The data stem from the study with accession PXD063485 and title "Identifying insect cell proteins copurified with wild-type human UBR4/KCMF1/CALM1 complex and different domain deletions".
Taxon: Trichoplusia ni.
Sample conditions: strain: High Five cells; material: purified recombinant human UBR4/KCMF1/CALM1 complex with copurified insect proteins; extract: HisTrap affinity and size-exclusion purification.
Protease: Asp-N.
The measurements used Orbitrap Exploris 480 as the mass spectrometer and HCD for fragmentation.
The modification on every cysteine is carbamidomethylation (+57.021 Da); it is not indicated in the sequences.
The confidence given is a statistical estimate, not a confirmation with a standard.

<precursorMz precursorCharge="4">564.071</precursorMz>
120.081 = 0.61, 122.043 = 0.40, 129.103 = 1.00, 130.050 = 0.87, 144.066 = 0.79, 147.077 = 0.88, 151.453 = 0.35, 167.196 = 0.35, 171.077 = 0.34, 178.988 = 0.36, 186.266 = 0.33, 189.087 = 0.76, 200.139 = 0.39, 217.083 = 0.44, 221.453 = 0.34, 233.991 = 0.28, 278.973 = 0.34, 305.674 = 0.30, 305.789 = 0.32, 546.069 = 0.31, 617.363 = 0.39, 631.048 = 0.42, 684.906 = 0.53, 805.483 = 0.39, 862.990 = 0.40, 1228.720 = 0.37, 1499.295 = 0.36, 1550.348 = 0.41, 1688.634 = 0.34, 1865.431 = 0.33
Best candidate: DTVAKELQTLHNLRKLFVQ [possible]
Measured neutral mass: 2252.255 Da
Ion assignments: y1+ (147.077), y11++ (684.906), y13++ (805.483), b2+ (217.083), y1-NH3+ (130.050), y5-NH3+ (617.363), a2+ (189.087), imm. F (120.081)